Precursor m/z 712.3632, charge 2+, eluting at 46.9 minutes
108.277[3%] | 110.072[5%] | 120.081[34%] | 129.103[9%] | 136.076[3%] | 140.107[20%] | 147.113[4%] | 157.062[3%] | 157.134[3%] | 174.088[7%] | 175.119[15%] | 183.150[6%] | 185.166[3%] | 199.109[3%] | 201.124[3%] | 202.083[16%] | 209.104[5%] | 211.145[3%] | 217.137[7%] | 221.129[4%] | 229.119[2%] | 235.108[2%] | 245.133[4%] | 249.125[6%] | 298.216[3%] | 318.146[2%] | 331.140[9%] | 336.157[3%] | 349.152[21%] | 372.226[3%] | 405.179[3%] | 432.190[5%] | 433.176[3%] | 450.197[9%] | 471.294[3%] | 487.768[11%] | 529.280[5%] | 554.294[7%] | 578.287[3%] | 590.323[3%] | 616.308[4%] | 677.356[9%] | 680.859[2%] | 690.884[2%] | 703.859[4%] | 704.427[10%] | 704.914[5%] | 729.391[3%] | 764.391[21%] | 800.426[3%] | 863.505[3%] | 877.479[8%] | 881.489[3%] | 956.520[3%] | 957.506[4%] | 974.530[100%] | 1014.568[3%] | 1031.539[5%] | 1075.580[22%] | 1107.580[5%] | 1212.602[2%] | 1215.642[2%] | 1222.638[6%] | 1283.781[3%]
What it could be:
- NSFTPLSSSNTIR, probability 99%
Modifications: none
Theoretical neutral mass: 1422.7103 Da
Bonds covered: 8 of 12
Protein match: 6-phosphofructo-2-kinase/fructose-2,6-bisphosphatase 2 (PFKFB2, O60825)
Organism: Homo sapiens
Precursor neutral mass: 1422.712 Da
Marked peaks: 120.081 [imm. F], 174.088 [a2], 175.119 [y1], 183.150 [internal-PL-CO], 199.109 [internal-TP], 201.124 [internal-LS], 202.083 [b2], 211.145 [internal-PL], 221.129 [internal-FT-CO], 235.108 [internal-SF], 249.125 [internal-FT], 318.146 [internal-SFT-H2O], 331.140 [b3-H2O], 336.157 [internal-SFT], 349.152 [b3], 372.226 [y3-NH3], 432.190 [b4-H2O], 433.176 [b4-NH3], 450.197 [b4], 487.768 [y9 2+], 529.280 [y10-H2O 2+], 590.323 [y5], 677.356 [y6], 703.859 [prec-NH3 2+], 764.391 [y7], 877.479 [y8], 956.520 [y9-H2O], 957.506 [y9-NH3], 974.530 [y9], 1075.580 [y10], 1222.638 [y11]

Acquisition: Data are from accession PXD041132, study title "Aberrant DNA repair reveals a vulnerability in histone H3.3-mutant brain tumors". The specimen is from Homo sapiens. Total extracts run on SDS-PAGE; histone and SNAP-H3.3 bands excised, propionylated, trypsin digested, C8 StageTip cleaned; C18 nanoLC 50-min gradient, Q Exactive HF DDA top10. Cleavage enzyme: trypsin. The instrument in this experiment was Q Exactive HF; ions were fragmented by HCD.